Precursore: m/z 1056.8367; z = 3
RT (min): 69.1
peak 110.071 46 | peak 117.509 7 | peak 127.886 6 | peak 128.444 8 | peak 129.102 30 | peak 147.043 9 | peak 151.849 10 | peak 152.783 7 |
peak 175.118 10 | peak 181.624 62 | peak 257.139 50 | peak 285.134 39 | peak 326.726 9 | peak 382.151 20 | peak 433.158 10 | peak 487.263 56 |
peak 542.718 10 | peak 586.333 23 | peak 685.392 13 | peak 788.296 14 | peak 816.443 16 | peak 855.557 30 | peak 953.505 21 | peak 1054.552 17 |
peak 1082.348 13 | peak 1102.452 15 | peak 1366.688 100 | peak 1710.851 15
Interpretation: HFDGSEDNSLAATLSEKPSQTHMVVPSQR
Estimated probability: 0.90
Other possibilities: -
Mods: none
Formula: C133H210N40O48S
Error: -1.9 ppm
Backbone bonds with an ion: 12 of 28
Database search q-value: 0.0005
Organism: Arabidopsis thaliana
Measured neutral mass: 3167.488 Da
Residues whose order the peaks leave open: H1-F2, D3-D7, N8-L10, A11-L14, S15-K17, P18-Q20, P26-Q28
Peak assignments:
peak 110.071 46 (imm. H) | peak 117.509 7 (none) | peak 127.886 6 (none) | peak 128.444 8 (none) | peak 129.102 30 (none) | peak 147.043 9 (none) | peak 151.849 10 (none) | peak 152.783 7 (none) |
peak 175.118 10 (y1) | peak 181.624 62 (none) | peak 257.139 50 (a2) | peak 285.134 39 (b2) | peak 326.726 9 (none) | peak 382.151 20 (b3-H2O) | peak 433.158 10 (none) | peak 487.263 56 (y4) |
peak 542.718 10 (b10-H2O++) | peak 586.333 23 (y5) | peak 685.392 13 (y6) | peak 788.296 14 (b7) | peak 816.443 16 (y7) | peak 855.557 30 (none) | peak 953.505 21 (y8) | peak 1054.552 17 (y9) |
peak 1082.348 13 (none) | peak 1102.452 15 (b10) | peak 1366.688 100 (y12) | peak 1710.851 15 (y15)

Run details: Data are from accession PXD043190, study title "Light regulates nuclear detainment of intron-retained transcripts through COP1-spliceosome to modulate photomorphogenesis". Sample source (organism): Arabidopsis thaliana. Recorded for this sample: genotype: DCS3 overexpression (HA tag); treatment: immunoprecipitation bait DCS3 (HA tag). Digest: trypsin. Peptides were fragmented with HCD and the spectra were recorded on Orbitrap Fusion.